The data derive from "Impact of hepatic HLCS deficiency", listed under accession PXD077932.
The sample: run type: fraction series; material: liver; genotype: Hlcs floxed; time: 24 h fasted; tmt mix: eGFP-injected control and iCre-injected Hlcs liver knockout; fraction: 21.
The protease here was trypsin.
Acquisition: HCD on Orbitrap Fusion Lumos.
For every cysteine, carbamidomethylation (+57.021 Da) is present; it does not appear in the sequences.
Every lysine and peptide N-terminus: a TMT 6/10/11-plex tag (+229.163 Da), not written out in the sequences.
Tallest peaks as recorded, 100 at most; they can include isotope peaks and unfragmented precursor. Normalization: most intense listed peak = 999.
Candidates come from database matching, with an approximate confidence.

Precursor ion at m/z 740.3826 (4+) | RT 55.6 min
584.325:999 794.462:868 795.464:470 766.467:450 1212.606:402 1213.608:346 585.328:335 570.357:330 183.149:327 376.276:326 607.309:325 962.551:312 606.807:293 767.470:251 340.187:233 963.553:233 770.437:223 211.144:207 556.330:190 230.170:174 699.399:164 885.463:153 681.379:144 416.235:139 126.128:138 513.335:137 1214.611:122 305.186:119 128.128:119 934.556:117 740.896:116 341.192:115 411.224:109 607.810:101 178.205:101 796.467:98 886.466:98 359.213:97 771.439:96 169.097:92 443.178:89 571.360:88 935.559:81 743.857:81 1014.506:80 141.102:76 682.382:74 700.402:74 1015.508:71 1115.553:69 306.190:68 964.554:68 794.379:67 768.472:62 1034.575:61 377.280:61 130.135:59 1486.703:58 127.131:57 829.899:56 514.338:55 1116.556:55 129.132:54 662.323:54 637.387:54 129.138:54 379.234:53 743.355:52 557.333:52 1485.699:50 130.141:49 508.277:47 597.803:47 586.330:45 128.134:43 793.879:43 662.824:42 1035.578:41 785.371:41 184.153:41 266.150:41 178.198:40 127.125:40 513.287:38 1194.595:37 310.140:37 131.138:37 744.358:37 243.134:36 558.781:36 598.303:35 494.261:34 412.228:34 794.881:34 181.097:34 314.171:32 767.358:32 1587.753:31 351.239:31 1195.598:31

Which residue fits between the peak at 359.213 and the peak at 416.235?
Between the peaks lies a gap of 57.022, matching glycine (G), for which the residue mass is 57.021.

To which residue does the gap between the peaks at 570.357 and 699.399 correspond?
The match is glutamate (E): gap 129.042, residue mass 129.043.

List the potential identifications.
EGPAPIPAPLEATGSEPTEDAEGHK
Confidence: 99%

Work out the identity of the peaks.
126.128 (reporter ion); 127.125 (reporter ion); 127.131 (reporter ion); 128.128 (reporter ion); 128.134 (reporter ion); 129.132 (reporter ion); 129.138 (reporter ion); 130.135 (reporter ion); 130.141 (reporter ion); 131.138 (reporter ion); 141.102 (internal PA-28); 169.097 (internal PA); 183.149 (internal PI-28); 184.153 (internal PI-28 isotope); 211.144 (internal PI); 230.170 (tag ion); 243.134 (internal LE); 266.150 (internal PAP); 314.171 (internal LEA); 340.187 (internal PLE); 341.192 (internal PLE isotope); 359.213 (b1); 376.276 (y1); 377.280 (y1 isotope); 379.234 (internal PAPI); 411.224 (internal APLE); 412.228 (internal APLE isotope); 416.235 (b2); 443.178 (internal PTED); 508.277 (internal PAPLE); 513.287 (b3); 513.335 (y2); 514.338 (y2 isotope); 556.330 (a4); 557.333 (a4 isotope); 570.357 (y3); 571.360 (y3 isotope); 584.325 (b4); 585.328 (b4 isotope); 586.330 (b4 2nd isotope); 597.803 (y9-18^2); 598.303 (y9-18^2 isotope); 606.807 (y9^2); 607.309 (y9^2 isotope); 607.810 (y9^2 2nd isotope); 662.323 (y10-18^2); 662.824 (y10-18^2 isotope); 681.379 (b5); 682.382 (b5 isotope); 699.399 (y4); 700.402 (y4 isotope); 743.355 (y12^2); 743.857 (y12^2 isotope); 744.358 (y12^2 2nd isotope); 766.467 (a6); 767.470 (a6 isotope); 768.472 (a6 2nd isotope); 770.437 (y5); 771.439 (y5 isotope); 785.371 (y13-17^2); 793.879 (y13^2); 794.379 (y13^2 isotope); 794.462 (b6); 794.881 (y13^2 2nd isotope); 795.464 (b6 isotope); 796.467 (b6 2nd isotope); 885.463 (y6); 886.466 (y6 isotope); 934.556 (a8); 935.559 (a8 isotope); 962.551 (b8); 963.553 (b8 isotope); 964.554 (b8 2nd isotope); 1014.506 (y7); 1015.508 (y7 isotope); 1115.553 (y8); 1116.556 (y8 isotope); 1194.595 (y9-18); 1195.598 (y9-18 isotope); 1212.606 (y9); 1213.608 (y9 isotope); 1214.611 (y9 2nd isotope); 1485.699 (y12); 1486.703 (y12 isotope)

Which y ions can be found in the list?
y1, y2, y3, y4, y5, y6, y7, y8, y9, y12 and y13.

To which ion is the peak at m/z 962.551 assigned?
The peak at m/z 962.551 is b8: the first 8 residues (EGPAPIPA), charge 1+.